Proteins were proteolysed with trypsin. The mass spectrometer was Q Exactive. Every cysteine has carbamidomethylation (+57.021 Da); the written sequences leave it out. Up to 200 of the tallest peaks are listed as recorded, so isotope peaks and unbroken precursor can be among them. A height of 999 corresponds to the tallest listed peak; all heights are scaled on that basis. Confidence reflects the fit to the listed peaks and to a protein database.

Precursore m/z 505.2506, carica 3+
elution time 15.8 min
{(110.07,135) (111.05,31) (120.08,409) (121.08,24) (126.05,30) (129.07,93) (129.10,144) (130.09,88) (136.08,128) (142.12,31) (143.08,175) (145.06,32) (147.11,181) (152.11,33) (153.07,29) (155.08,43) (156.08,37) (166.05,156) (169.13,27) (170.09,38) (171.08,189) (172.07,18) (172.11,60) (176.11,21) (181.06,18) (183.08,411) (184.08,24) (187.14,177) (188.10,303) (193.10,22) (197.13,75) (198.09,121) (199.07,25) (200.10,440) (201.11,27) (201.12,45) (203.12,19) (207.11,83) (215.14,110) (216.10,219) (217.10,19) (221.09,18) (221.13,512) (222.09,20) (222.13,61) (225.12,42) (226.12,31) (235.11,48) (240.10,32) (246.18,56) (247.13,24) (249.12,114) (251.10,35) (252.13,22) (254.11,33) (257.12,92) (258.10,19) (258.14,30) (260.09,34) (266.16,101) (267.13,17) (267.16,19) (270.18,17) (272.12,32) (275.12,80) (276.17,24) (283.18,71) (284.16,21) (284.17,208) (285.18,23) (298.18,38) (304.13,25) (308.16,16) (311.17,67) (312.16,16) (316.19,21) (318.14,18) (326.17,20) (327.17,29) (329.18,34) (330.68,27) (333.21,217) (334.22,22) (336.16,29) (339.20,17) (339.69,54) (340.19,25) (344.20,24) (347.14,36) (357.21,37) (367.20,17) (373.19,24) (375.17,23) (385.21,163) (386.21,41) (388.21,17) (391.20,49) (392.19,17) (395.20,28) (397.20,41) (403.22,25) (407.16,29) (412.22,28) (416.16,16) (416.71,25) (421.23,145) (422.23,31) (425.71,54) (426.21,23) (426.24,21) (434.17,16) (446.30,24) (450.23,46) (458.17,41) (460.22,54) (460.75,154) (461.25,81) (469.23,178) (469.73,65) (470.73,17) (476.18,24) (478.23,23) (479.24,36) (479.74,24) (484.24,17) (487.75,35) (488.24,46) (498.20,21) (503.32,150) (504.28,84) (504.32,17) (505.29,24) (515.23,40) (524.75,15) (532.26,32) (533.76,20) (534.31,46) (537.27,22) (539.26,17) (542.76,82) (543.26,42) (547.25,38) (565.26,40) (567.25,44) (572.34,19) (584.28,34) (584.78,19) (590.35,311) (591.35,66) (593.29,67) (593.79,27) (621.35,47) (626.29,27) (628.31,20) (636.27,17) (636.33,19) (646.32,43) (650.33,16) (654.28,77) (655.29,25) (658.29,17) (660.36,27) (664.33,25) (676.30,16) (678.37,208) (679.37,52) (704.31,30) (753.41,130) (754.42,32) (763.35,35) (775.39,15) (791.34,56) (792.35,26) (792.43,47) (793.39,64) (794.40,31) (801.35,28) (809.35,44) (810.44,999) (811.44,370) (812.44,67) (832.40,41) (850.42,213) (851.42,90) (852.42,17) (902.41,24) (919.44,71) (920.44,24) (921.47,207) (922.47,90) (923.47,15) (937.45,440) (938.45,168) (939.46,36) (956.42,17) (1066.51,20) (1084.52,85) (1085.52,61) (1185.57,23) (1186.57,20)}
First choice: NTLTFSGDGSLHHK (very high)
Elemental formula: C65H100N20O22 | Calculated mass: 1512.7321 Da | Matched intensity: 37% | Observed mass: 1512.730 Da
Explained peaks:
- 937.45: y9
- 120.08: imm(F)
- 188.10: a2
- 216.10: b2
- 850.42: y8
- 284.17: y2
- 678.37: y6
- 147.11: y1
- 469.23: y9^2
- 938.45: y9+i
- 421.23: y3
- 129.10: y1-18
- 110.07: imm(H)
- 198.09: b2-18
- 266.16: y2-18
- 851.42: y8+i
- 130.09: y1-17
- 1084.52: y10
- 542.76: y10^2
- 919.44: y9-18
- 593.29: y11^2
- 469.73: y9^2+i
- 793.39: y7
- 1085.52: y10+i
- 460.22: y9-18^2
- 339.69: y6^2
- 425.71: y8^2
- 679.37: y6+i
- 621.35: y5
- 534.31: y4
- 646.32: b6-18
- 543.26: y10^2+i
- 397.20: y7^2
- 832.40: y8-18
- 298.18: internal TLT-18
- 939.46: y9+2i
- 329.18: b3
- 584.28: y11-18^2
- 260.09: internal SGD
- 422.23: y3+i
- 794.40: y7+i
- 258.14: internal GSL
- 336.16: internal TFS
- 407.16: internal FSGD
- 395.20: internal GSLH
- 412.22: b4-18
- 330.68: y6-18^2
- 660.36: y6-18
- 593.79: y11^2+i
- 664.33: b6
- 403.22: y3-18
- 416.71: y8-18^2
- 340.19: y6^2+i
- 199.07: b2-17
- 121.08: imm(F)+i
- 920.44: y9-18+i
- 1185.57: y11
- 285.18: y2+i
- 426.21: y8^2+i
- 316.19: internal TLT
- 1066.51: y10-18
- 1186.57: y11+i
- 533.76: y10-18^2
- 267.16: y2-18+i
- 636.33: a6
- 584.78: y11-18^2+i
- 217.10: b2+i
- 318.14: internal TFS-18
- 388.21: internal LHH
- 852.42: y8+2i
- 312.16: b3-17
- 775.39: y7-18
Further peaks fit a co-eluting peptide: AQGYSGLSVK (2+, m/z 505.27): b2 200.10, y2 246.18, b3 257.12, y3 333.21, y4 446.30, y5 503.32, y6 590.35, y7 753.41, y8 810.44